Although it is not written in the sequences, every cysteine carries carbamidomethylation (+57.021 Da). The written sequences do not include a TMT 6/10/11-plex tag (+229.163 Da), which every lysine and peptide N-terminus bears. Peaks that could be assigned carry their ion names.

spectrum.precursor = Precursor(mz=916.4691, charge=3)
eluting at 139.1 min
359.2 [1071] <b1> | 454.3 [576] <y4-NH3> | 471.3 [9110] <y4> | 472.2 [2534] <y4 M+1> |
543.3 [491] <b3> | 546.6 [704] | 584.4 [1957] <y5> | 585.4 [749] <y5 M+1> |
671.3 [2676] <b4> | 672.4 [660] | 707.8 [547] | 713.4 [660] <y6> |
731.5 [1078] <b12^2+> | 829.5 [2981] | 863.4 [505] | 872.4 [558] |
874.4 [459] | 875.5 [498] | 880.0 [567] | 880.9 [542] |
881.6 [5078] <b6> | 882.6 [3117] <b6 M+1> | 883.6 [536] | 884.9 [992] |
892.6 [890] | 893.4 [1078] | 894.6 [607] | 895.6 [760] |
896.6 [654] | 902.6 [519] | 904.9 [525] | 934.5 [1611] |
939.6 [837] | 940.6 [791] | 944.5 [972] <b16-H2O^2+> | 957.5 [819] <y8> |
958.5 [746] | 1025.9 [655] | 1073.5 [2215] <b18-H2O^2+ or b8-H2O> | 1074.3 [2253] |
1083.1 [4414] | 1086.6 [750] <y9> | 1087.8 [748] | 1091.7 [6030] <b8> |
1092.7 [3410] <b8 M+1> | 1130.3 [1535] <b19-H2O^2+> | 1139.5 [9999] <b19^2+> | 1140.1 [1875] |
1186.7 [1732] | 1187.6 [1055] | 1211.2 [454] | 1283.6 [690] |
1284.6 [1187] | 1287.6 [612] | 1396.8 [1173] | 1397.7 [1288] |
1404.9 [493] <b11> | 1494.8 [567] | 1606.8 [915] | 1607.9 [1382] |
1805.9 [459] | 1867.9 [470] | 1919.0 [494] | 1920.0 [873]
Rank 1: EPSQPLPLPSEGSLEDEELPAQR (99%)
Formula: C116[13C]4H192N29[15N]O43
Mass error: -0.3 ppm
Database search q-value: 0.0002
Protein: E3 ubiquitin-protein ligase SMURF1 (SMURF1, Q9HCE7)
Residues whose order the peaks leave open: P2-S3, P5-L6, P7-L8, P9-E11, S13-L14, D16-E17, P20-R23

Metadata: Material from Homo sapiens was analysed. Sample conditions: run type: fraction series; strain: Jurkat; material: cells; health: T-cell acute lymphoblastic leukemia cell line; time: 4 hours; tmt channels: vehicle (DMSO) x3, ALV1 1 µM, ALV2 1 µM; fraction: 16. Digest: trypsin. Measured on Orbitrap Fusion Lumos (CID). Fragment m/z values are accurate only to about 0.5.